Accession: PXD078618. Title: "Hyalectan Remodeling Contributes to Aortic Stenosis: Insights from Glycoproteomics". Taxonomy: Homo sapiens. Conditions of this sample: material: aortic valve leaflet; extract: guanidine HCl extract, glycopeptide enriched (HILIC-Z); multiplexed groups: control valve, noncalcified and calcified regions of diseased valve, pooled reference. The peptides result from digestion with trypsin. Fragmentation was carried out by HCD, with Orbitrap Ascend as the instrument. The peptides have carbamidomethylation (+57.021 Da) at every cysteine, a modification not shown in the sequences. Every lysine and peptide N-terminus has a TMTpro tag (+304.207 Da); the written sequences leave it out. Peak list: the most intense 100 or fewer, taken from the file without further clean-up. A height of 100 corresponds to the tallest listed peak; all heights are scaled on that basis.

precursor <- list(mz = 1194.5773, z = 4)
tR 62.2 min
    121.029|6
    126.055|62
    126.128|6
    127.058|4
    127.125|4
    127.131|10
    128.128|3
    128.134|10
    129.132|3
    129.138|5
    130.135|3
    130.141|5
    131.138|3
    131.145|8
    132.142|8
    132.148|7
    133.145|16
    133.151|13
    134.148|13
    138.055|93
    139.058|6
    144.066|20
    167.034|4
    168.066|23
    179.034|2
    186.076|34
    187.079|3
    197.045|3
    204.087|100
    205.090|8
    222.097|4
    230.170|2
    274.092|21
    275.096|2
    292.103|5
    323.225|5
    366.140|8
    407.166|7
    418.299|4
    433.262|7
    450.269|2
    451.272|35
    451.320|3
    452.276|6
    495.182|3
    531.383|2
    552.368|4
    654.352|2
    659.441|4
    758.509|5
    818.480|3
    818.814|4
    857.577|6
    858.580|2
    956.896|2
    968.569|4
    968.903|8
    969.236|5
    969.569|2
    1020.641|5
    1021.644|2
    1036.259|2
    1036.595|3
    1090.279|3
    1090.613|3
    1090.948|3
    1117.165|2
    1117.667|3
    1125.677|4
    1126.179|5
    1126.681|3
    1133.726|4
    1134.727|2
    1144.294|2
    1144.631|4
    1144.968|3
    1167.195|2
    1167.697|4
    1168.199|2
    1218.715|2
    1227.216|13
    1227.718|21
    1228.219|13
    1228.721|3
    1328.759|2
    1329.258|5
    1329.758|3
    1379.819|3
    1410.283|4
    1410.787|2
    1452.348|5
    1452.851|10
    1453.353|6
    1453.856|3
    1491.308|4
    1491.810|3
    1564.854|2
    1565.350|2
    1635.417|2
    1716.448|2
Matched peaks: y1 at 451.32 | y2 at 552.37 | b1 at 418.30 | b2 at 531.38 | b3 at 659.44 | b4 at 758.51 | b5 at 857.58 | b6 at 1020.64 | b7 at 1133.73 | HexNAc fragment oxonium at 138.06 | HexNAc fragment oxonium at 144.07 | HexNAc-2H2O oxonium at 168.07 | HexNAc-H2O oxonium at 186.08 | HexNAc oxonium at 204.09 | NeuAc-H2O oxonium at 274.09 | NeuAc oxonium at 292.10 | HexHexNAc oxonium at 366.14 | Y1+++ at 818.48 | Y0++ at 1125.68 | Y1++ at 1227.22 | Y2++ at 1328.76 | reporter ion at 126.13 | reporter ion at 127.13 | reporter ion at 127.13 | reporter ion at 128.13 | reporter ion at 128.13 | reporter ion at 129.13 | reporter ion at 129.14 | reporter ion at 130.14 | reporter ion at 130.14 | reporter ion at 131.14 | reporter ion at 131.15 | reporter ion at 132.14 | reporter ion at 132.15 | reporter ion at 133.15 | reporter ion at 133.15 | reporter ion at 134.15 | HexNAc fragment oxonium iso1 at 139.06 | HexNAc-H2O oxonium iso1 at 187.08 | HexNAc oxonium iso1 at 205.09 | NeuAc-H2O oxonium iso1 at 275.10 | Y1+++ iso1 at 818.81 | b5 iso1 at 858.58 | b6 iso1 at 1021.64 | Y0++ iso1 at 1126.18 | Y0++ iso2 at 1126.68 | b7 iso1 at 1134.73 | Y1++ iso1 at 1227.72 | Y1++ iso2 at 1228.22 | Y1++ iso3 at 1228.72 | Y2++ iso1 at 1329.26 | Y2++ iso2 at 1329.76
Best match: LLQVVYLHSNN(HexNAc7Hex5NeuAc1)ITK at M+2
Estimated confidence: 90%
Mods: an N-glycan of composition HexNAc7Hex5NeuAc1 on N11 | Theoretical neutral mass: 4772.2544 Da | Matched intensity: 68% | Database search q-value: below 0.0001 | Taxon: Homo sapiens | Precursor neutral mass: 4774.280 Da (M+2 peak)